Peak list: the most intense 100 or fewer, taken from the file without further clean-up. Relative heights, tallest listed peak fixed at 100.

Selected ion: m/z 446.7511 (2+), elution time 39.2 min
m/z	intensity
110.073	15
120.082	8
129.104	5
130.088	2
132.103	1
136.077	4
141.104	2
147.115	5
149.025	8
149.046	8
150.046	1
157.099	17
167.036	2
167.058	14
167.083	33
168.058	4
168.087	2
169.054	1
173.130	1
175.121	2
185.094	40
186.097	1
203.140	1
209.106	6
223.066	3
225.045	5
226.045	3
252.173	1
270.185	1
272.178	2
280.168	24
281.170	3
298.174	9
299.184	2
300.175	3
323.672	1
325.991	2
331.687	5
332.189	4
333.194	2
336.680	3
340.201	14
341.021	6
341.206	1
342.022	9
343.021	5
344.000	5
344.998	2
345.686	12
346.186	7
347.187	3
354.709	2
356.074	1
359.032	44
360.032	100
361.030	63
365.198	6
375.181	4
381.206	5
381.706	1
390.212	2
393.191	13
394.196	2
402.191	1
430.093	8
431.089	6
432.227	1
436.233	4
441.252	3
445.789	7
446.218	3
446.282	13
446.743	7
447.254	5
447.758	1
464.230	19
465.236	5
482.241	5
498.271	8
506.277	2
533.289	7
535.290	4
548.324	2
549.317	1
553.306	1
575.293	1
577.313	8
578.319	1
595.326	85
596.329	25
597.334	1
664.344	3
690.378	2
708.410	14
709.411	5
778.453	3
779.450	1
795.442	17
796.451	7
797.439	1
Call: PSLPGTHAL, near certain, 99%
Elemental formula: C40H65N11O12
Monoisotopic mass: 891.4814 Da
Protein: Sterile alpha motif domain-containing protein 7 (SAMD7, Q7Z3H4)
Residues: 303-311
Order not fixed by the main ion series: none
Identified fragments: 110.073 = imm. H; 132.103 = y1; 157.099 = a2; 167.083 = b2-H2O; 168.087 = b2-H2O iso1; 185.094 = b2; 186.097 = b2 iso1; 203.140 = y2; 209.106 = internal HA; 270.185 = a3; 280.168 = b3-H2O; 281.170 = b3-H2O iso1; 336.680 = b7-H2O(2+); 340.201 = y3; 341.206 = y3 iso1; 345.686 = b7(2+); 346.186 = b7(2+) iso1; 354.709 = y7(2+); 381.206 = b8(2+); 381.706 = b8(2+) iso1; 393.191 = internal PGTH; 394.196 = internal PGTH iso1; 441.252 = y4; 464.230 = internal PGTHA; 465.236 = internal PGTHA iso1; 498.271 = y5; 535.290 = b6-H2O; 553.306 = b6; 577.313 = y6-H2O; 578.319 = y6-H2O iso1; 595.326 = y6; 596.329 = y6 iso1; 597.334 = y6 iso2; 708.410 = y7; 709.411 = y7 iso1; 795.442 = y8; 796.451 = y8 iso1

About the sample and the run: The sample comes from Homo sapiens. The fragmentation method was HCD.